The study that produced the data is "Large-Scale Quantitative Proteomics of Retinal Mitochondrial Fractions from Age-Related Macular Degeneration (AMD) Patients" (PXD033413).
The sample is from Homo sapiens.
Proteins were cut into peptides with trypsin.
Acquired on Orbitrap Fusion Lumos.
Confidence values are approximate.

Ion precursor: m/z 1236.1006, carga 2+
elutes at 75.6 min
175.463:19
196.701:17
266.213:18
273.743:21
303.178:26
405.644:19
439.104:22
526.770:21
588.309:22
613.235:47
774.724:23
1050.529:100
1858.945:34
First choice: SAMAHDPISPVLSDPHLDAVDQR (confidence 0.60)
Peak assignments:
303.178: y2
588.309: y5
1050.529: y9
1858.945: y17
613.235: b6